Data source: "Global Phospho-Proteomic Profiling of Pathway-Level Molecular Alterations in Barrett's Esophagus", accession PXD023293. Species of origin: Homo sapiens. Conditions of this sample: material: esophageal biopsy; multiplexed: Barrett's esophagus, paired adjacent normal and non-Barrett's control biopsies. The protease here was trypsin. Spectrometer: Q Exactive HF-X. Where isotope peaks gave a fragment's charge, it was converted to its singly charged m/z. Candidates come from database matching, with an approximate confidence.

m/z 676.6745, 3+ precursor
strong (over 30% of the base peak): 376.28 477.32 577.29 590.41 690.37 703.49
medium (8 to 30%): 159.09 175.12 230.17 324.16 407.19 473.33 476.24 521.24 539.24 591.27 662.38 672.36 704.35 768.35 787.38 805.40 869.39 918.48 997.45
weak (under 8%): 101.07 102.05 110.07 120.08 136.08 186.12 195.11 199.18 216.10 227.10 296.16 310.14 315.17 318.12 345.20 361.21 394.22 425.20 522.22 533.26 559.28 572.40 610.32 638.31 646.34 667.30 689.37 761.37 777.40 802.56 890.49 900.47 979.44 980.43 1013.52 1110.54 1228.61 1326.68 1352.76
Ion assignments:
* 175.12 = y1 +R
* 539.24 = y4 +GFC[Carbamidomethyl]
* 667.30 = y5 +Q
* 768.35 = y6 +T
* 869.39 = y7 +T
* 997.45 = y8 +Q
* 1110.54 = y9 +I
* 361.21 = b1 +[TMT6plex]-M
* 476.24 = b2 +N[Deamidated]
* 591.27 = b3 +D
* 704.35 = b4 +L
* 805.40 = b5 +T
* 918.48 = b6 +I
* 318.12 = y2-17
* 522.22 = y4-17
* 979.44 = y8-18
* 980.43 = y8-17
* 787.38 = b5-18
* 900.47 = b6-18
* 777.40 = a5
* 890.49 = a6
* 101.07 = imm(Q)
* 120.08 = imm(F)
* 230.17 = tag ion
Top candidate: [TMT6plex]-MN[Deamidated]DLTIIQTTQGFC[Carbamidomethyl]R
Estimated confidence: 0.99
Elemental formula: C83[13C]4H143N22[15N]O28S2 | Calculated monoisotopic mass: 2027.0019 Da | Precursor error: -0.1 ppm | Matched intensity: 32% | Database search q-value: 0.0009 | Residues the ladder does not order: G12-C14